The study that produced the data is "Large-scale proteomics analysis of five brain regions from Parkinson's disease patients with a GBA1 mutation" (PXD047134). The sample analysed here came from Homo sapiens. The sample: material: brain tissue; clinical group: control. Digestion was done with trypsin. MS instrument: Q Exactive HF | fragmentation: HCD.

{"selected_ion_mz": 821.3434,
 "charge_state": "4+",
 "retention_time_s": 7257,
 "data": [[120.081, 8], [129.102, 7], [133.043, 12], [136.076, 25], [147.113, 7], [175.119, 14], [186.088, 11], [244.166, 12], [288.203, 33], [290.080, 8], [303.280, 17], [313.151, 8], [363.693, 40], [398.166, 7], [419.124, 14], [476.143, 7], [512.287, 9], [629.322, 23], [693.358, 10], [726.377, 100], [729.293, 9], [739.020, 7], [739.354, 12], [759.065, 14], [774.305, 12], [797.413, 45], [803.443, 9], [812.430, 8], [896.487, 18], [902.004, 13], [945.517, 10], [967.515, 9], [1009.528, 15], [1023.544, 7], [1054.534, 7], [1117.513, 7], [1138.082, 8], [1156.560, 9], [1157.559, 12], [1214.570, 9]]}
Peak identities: [(175.119, "y1 +R"), (288.203, "y2 +L"), (629.322, "y5 +PED"), (726.377, "y6 +P"), (363.693, "y6++"), (797.413, "y7 +A"), (896.487, "y8 +V"), (967.515, "y9 +A"), (1054.534, "y10 +S"), (1214.570, "y11 +C[Carbamidomethyl]"), (186.088, "b2 +GQ"), (774.305, "b7"), (290.080, "int(C[Carbamidomethyl]E)"), (398.166, "int(QGPD)"), (419.124, "int(C[Carbamidomethyl]EE)"), (476.143, "int(C[Carbamidomethyl]EEG)"), (133.043, "immonium C(cam)"), (136.076, "immonium Y")]
Proposed peptides:
#1 GQC[Carbamidomethyl]EEGLC[Carbamidomethyl]VC[Carbamidomethyl]EEGYQGPDC[Carbamidomethyl]SAVAPPEDLR	high, 90%
Mods: carbamidomethylation on C3, carbamidomethylation on C8, carbamidomethylation on C10 and carbamidomethylation on C19
Formula: C132H204N38O52S4
Bond coverage: 11 of 28
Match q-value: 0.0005
Protein match: Tenascin-R (TNR, Q92752)
Position in protein: 305-333
Neutral mass: 3281.344 Da
Residues whose order the peaks leave open: G1-Q2, C3-L7, C8-D18, P25-D27